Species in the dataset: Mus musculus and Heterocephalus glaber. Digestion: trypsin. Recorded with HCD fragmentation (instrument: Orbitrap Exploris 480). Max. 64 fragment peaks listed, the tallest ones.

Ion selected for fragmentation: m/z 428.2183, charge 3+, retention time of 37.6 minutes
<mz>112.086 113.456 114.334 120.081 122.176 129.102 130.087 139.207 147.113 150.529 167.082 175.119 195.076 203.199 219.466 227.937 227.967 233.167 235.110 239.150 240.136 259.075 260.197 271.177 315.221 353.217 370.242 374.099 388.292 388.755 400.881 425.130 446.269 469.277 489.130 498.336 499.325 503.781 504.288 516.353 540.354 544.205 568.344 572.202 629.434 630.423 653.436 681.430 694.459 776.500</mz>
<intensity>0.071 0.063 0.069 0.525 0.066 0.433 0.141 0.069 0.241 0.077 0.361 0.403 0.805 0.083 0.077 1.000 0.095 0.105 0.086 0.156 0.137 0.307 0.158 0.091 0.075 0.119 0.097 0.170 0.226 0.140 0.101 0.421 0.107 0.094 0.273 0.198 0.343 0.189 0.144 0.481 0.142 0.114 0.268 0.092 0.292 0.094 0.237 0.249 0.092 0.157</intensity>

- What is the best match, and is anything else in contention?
  EM(+15.99)DDFLQKLK - very high, 99%

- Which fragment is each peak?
  imm(F) at 120.081, y4+ at 516.353, y1-H2O+ at 129.102, y4-NH3+ at 499.325, b2-H2O+ at 259.075, y5+ at 629.434, b4-H2O+ at 489.130, y1+ at 147.113, y3+ at 388.292, y8++ at 503.781, b3-H2O+ at 374.099, y2+ at 260.197, y6+ at 776.500, y1-NH3+ at 130.087, y6++ at 388.755, y7++ at 446.269, LQK internal at 370.242, y5++ at 315.221

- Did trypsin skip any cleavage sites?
  1 (after K8).

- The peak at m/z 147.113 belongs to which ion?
  The peak at m/z 147.113 belongs to y1+, i.e. the last residue (K), charge 1+.